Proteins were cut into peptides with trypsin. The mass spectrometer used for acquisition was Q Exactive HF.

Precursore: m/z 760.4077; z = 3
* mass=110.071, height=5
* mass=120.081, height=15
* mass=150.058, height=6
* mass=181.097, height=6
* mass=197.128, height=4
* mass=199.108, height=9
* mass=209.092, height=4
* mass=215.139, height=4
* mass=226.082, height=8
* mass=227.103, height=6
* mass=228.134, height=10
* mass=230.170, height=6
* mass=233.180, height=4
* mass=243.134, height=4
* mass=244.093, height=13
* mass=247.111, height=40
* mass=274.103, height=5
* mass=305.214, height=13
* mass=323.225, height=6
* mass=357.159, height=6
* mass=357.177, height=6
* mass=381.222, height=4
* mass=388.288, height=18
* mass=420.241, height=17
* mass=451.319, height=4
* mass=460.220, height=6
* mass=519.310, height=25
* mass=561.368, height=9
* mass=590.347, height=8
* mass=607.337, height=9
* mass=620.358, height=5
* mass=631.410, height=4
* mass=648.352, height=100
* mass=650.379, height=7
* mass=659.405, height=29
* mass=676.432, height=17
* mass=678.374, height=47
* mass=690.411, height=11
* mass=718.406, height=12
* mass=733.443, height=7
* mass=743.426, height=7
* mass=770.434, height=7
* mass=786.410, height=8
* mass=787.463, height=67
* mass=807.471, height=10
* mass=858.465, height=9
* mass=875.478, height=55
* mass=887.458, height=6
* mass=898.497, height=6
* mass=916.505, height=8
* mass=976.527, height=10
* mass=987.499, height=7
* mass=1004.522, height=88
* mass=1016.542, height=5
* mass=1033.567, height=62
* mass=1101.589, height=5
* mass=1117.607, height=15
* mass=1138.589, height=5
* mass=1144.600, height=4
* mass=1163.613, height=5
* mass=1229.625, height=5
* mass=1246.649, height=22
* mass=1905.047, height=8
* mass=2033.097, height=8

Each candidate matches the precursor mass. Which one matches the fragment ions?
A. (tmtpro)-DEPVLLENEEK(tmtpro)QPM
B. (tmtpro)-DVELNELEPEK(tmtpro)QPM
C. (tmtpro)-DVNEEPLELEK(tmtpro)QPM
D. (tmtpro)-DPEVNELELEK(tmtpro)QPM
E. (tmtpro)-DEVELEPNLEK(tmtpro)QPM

Choice B ((tmtpro)-DVELNELEPEK(tmtpro)QPM).

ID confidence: 99%
Labelled peaks:
mz,ion
150.058,y1
199.108,EP-CO internal
209.092,EP-H2O internal
215.139,EL-CO internal
226.082,NE-H2O internal
227.103,EP internal
228.134,LN internal
243.134,EL internal
244.093,NE internal
247.111,y2
305.214,cleaved tag
357.159,y3-H2O
357.177,ELN internal
420.241,b1
519.310,b2
561.368,K(tmtpro)Q internal
620.358,a3
648.352,b3
659.405,PEK(tmtpro) internal
690.411,EK(tmtpro)Q internal
743.426,b4-H2O
787.463,PEK(tmtpro)Q internal
807.471,y4
875.478,b5
976.527,a6
987.499,b6-NH3
1004.522,b6
1016.542,y6-NH3
1033.567,y6
1117.607,b7
1144.600,y7-H2O
1229.625,b8-NH3
1246.649,b8
1905.047,b11
2033.097,b12